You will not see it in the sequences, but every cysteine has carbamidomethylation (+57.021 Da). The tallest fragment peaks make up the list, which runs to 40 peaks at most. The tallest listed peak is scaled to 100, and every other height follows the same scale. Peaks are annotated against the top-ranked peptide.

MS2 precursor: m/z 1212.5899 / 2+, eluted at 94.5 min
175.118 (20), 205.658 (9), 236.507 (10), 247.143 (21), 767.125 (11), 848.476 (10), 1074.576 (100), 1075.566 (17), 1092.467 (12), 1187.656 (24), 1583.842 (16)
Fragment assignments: 175.118 y1, 247.143 b2, 848.476 y6, 1074.576 y8, 1187.656 y9
Best hit: VFIMDNCEDILPEWLQFVR (confidence 90%)
Modified residues: only the fixed ones | Calculated monoisotopic mass: 2423.1654 Da | Error: -0.1 ppm | Backbone bonds with an ion: 5 of 18 | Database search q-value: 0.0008 | Organism: Phaeodactylum tricornutum

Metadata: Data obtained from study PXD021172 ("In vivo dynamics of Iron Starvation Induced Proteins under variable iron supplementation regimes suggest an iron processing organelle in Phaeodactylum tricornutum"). organism=Phaeodactylum tricornutum. Recorded for this sample: material: cells. Digestion protease: trypsin. Spectra from Q Exactive Plus.